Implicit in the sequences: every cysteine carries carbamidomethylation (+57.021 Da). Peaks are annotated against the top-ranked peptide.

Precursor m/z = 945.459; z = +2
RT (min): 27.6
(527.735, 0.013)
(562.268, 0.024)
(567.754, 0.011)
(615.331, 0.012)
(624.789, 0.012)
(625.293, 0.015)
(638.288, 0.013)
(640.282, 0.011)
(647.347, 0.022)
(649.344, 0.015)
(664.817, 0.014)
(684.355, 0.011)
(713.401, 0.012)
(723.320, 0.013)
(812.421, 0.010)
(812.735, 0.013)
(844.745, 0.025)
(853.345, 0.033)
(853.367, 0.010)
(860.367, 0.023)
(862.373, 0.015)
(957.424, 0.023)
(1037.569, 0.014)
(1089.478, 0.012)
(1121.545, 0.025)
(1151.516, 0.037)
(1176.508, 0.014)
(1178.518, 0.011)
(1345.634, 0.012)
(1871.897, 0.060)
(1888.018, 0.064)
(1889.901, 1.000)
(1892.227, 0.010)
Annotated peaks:
853.345	y6
1089.478	y8 +HV
1176.508	y9 +S
638.288	y10^2 +V
615.331	b6
1037.569	b10
1889.901	parent
Plausible peptides: {"VSSVLEVSHVFCCPNR": 0.90}
Modifications: only the fixed ones | Molecular formula: C80H128N24O25S2 | Monoisotopic mass: 1888.8924 Da | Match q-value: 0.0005 | Precursor neutral mass: 1888.903 Da

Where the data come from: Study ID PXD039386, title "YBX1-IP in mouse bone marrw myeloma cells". Species sampled: Mus musculus. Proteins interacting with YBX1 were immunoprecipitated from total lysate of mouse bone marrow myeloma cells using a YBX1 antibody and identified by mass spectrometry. Experimental condition: material: bone marrow myeloma cells; treatment: immunoprecipitation with anti-YBX1 antibody; extract: YBX1 immunoprecipitate, in-gel trypsin digest. The peptides come from proteins digested with trypsin. Fragment spectra were generated by CID and measured on Q Exactive HF.